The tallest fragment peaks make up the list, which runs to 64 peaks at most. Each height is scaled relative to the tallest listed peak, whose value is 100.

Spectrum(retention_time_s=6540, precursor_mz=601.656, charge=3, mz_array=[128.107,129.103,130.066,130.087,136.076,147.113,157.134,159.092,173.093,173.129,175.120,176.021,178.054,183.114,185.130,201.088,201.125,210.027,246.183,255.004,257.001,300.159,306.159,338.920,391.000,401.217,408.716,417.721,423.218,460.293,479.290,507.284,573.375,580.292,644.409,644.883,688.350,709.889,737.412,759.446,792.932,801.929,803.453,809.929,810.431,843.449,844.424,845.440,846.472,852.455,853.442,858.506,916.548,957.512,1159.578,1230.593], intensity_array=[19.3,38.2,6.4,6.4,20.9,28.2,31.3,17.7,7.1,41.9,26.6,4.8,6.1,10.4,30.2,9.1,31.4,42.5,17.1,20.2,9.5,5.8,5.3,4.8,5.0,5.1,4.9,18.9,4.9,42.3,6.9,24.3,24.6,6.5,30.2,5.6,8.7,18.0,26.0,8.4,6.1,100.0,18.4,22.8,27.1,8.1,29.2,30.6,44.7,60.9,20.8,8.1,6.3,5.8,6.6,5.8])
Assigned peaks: 175.120 -> y(1) +R, 460.293 -> y(4) +TAL, 573.375 -> y(5) +I, 644.409 -> y(6) +A, 759.446 -> y(7) +D, 846.472 -> y(8) +S, 737.412 -> y(14)^2, 801.929 -> y(15)^2 +E, 852.455 -> y(16)^2 +T, 201.125 -> b(2) +VT, 844.424 -> b(8), 957.512 -> b(9) +I, 1159.578 -> b(11) +SD, 580.292 -> b(11)^2, 1230.593 -> b(12) +A, 507.284 -> y(10)-NH3^2, 792.932 -> y(15)-H2O^2, 843.449 -> y(16)-H2O^2, 183.114 -> b(2)-H2O, 173.129 -> a(2), 157.134 -> int(AI-CO), 173.093 -> int(TA), 185.130 -> int(AI), 201.088 -> int(EA), 300.159 -> int(DAI)
Top candidate: VTEADRTAISDAITALR [0.99]
Calculated monoisotopic mass: 1801.9534 Da
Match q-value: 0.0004
Neutral mass: 1801.946 Da
Order taken from the database: A4-A8, T14-L16

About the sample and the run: The protease used was trypsin. MS used: Q Exactive.